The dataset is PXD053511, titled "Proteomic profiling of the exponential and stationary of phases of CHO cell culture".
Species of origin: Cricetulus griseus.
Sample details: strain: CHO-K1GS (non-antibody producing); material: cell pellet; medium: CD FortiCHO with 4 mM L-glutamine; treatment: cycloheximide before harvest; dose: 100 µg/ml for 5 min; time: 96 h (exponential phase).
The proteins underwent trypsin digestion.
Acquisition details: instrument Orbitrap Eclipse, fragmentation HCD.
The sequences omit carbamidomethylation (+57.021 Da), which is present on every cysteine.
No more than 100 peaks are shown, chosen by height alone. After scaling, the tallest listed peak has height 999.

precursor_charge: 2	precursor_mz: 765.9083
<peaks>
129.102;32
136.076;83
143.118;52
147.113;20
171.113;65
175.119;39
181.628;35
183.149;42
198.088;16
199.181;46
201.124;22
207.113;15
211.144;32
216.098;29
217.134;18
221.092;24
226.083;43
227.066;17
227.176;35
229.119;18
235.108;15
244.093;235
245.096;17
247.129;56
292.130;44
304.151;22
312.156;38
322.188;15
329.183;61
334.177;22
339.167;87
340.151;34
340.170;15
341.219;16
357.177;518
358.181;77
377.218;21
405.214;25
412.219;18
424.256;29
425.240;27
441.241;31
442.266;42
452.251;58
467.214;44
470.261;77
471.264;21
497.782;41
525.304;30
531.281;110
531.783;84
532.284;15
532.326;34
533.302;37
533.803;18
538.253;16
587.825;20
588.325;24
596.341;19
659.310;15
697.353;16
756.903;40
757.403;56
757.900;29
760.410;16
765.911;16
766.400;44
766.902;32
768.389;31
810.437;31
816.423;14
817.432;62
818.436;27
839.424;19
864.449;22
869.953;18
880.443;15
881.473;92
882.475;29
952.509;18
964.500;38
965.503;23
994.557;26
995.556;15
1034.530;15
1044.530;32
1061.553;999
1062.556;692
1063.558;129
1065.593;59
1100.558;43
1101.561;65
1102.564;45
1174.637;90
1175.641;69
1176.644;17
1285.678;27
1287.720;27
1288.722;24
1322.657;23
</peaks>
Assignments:
- y1 +R, 175.119
- y2 +F, 322.188
- y4 +PI, 532.326
- y6 +NN, 760.410
- y7 +G, 817.432
- y8 +F, 964.500
- y9 +P, 1061.553
- y9(2+), 531.281
- y10 +I, 1174.637
- y10(2+), 587.825
- y11 +I, 1287.720
- b2 +QD, 244.093
- b3 +I, 357.177
- b4 +I, 470.261
- y9-17, 1044.530
- b2-18, 226.083
- b2-17, 227.066
- b3-18, 339.167
- b3-17, 340.151
- b4-18, 452.251
- b6-17, 697.353
- a2, 216.098
- a3, 329.183
- a4, 442.266
- prec-18(2+), 756.903
- prec(2+), 765.911
- int IP-28, 183.149
- int II-28, 199.181
- int DI-28, 201.124
- int IP, 211.144
- int II, 227.176
- int DI, 229.119
- b2 iso1, 245.096
- b3-18 iso1, 340.170
- b3 iso1, 358.181
- b4 iso1, 471.264
- y9(2+) iso1, 531.783
- y9(2+) iso2, 532.284
- y10(2+) iso1, 588.325
- prec-18(2+) iso1, 757.403
- prec-18(2+) iso2, 757.900
- y7 iso1, 818.436
- y8 iso1, 965.503
- y9 iso1, 1062.556
- y9 iso2, 1063.558
- y10 iso1, 1175.641
- y10 iso2, 1176.644
- y11 iso1, 1288.722
Proposed peptide: QDIIPFGNNPIFR [near certain, 99%]
Theoretical neutral mass: 1529.7991 Da
Precursor error: +1.9 ppm
Backbone bonds with an ion: 9 of 12
Source protein: Delta(24)-sterol reductase (Dhcr24, A0A8C2N0T1)
Protein's organism: Cricetulus griseus
Measured neutral mass: 1529.802 Da
Cleavage: one end was not made by the enzyme